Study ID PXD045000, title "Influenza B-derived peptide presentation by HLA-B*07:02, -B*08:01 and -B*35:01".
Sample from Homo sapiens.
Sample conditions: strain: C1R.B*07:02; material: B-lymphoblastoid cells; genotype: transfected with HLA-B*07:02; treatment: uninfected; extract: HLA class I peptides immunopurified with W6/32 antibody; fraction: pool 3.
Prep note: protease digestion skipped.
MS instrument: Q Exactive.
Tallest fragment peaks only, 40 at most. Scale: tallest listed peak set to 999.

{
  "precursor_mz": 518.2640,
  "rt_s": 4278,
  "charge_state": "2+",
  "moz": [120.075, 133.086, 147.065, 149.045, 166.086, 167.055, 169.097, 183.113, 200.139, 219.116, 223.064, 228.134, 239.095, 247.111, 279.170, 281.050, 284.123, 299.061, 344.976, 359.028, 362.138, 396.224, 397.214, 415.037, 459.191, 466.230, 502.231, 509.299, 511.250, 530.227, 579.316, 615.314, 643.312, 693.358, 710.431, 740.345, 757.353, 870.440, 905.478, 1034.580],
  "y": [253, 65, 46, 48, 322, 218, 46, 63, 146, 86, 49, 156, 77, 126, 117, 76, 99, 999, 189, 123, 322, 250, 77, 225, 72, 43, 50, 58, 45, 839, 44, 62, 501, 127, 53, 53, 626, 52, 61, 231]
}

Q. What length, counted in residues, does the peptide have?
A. 9 amino acid residues.

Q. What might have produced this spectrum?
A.
1. M(ox)VDPAINLF | 0.99

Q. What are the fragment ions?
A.
166.086: y1+
279.170: y2+
247.111: b2+
362.138: b3+
459.191: b4+
530.227: b5+
643.312: b6+
757.353: b7+
870.440: b8+
183.113: b2-CH4SO+
466.230: b5-CH4SO+
579.316: b6-CH4SO+
693.358: b7-CH4SO+
219.116: a2+
502.231: a5+
615.314: a6+
169.097: int. PA
200.139: int. IN-CO
228.134: int. IN
284.123: int. DPA
396.224: int. PAIN

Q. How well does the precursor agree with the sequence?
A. The mass error is +2.7 ppm, as the calculated m/z is 518.2626.

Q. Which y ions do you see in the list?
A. y1 and y2.